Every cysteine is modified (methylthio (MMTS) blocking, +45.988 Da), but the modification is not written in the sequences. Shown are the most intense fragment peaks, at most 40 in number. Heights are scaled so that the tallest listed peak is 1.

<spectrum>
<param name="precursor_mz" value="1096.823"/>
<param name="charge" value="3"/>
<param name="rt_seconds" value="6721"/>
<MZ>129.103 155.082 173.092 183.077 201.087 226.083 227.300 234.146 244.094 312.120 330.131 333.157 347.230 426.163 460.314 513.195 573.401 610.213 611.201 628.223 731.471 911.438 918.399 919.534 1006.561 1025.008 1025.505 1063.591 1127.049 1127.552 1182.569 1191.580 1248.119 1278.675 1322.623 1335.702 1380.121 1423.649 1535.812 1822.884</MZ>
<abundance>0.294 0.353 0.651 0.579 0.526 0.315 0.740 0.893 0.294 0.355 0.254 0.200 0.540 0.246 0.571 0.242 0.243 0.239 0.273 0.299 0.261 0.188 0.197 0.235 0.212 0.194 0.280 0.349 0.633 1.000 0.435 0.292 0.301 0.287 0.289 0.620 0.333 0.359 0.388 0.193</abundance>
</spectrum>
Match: EAENSDCLQGFQVCHSLGGGTGSGMGTLLISK
How sure: confident
Formula: C134H218N38O48S5
Calculated monoisotopic mass: 3287.4389 Da
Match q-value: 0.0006
Precursor neutral mass: 3287.447 Da
Order taken from the database: E1-A2, N4-Q9, G10-F11, Q12-V13, C14-H15, S16-L17, G19-T21, G24-M25, G26-T27, S31-K32
Ions assigned: 129.103 y1-H2O+, 173.092 a2+, 183.077 b2-H2O+, 201.087 b2+, 226.083 int. EN-H2O, 234.146 y2+, 244.094 int. EN, 312.120 b3-H2O+, 330.131 b3+, 333.157 int. QGF, 347.230 y3+, 426.163 b4-H2O+, 460.314 y4+, 513.195 b5-H2O+, 573.401 y5+, 628.223 b6-H2O+, 731.471 y7+, 911.438 y19++, 919.534 y9+, 1006.561 y10+, 1025.008 y21++, 1025.505 y21++ 13C, 1063.591 y11+, 1127.049 y23++, 1127.552 y23++ 13C, 1182.569 y24-NH3++, 1278.675 y14+, 1335.702 y15+, 1535.812 y17+

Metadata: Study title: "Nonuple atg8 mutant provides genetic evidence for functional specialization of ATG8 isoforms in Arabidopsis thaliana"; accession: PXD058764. Sampled organism(s): Arabidopsis thaliana. The sample: strain: Col-0; material: seedlings, 7-day-old; extract: streptavidin pull-down of biotinylated proteins, on-bead trypsin digest. Digestion protease: trypsin. For these measurements the instrument was Orbitrap Exploris 480 and fragmentation was done by HCD.